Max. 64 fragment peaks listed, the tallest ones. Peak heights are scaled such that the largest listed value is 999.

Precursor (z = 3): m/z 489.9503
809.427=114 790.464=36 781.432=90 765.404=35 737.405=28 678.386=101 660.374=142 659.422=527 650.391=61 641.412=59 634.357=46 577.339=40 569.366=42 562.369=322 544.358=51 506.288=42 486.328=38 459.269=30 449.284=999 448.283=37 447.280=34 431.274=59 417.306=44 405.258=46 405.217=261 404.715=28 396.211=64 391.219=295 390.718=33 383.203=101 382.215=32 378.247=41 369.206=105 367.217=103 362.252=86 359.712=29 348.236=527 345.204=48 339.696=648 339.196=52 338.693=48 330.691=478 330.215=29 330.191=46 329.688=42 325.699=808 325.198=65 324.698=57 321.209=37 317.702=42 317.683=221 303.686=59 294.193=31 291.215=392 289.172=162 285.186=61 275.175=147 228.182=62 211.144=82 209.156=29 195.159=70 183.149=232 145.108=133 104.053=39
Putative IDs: {"[iTRAQ4plex]-K[iTRAQ4plex]C[Carbamidomethyl]TMPLTGK[iTRAQ4plex]": "very high, 99%"}
PTMs: an iTRAQ 4-plex tag on the N-terminus, an iTRAQ 4-plex tag on K1, carbamidomethylation on C2 and an iTRAQ 4-plex tag on K9
Precursor error: -1.6 ppm
Bonds covered: 8 of 8
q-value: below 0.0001
Interpreted peaks: 291.215 [y1], 348.236 [y2], 449.284 [y3], 562.369 [y4], 659.422 [y5], 330.215 [y5 2+], 790.464 [y6], 417.306 [b1], 209.156 [b1 2+], 577.339 [b2], 289.172 [b2 2+], 678.386 [b3], 339.696 [b3 2+], 809.427 [b4], 405.217 [b4 2+], 431.274 [y3-H2O], 544.358 [y4-H2O], 641.412 [y5-H2O], 321.209 [y5-H2O 2+], 660.374 [b3-H2O], 330.691 [b3-H2O 2+], 396.211 [b4-H2O 2+], 650.391 [a3], 781.432 [a4], 183.149 [int(PL-CO)], 211.144 [int(PL)], 104.053 [imm(M)], 145.108 [cleaved tag]

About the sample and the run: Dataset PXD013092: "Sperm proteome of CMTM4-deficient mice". The analysed material came from Mus musculus. The sample: material: sperm; itraq mix: Cmtm4 knockout and wild type. Digested with trypsin. The measurements were made on Q Exactive.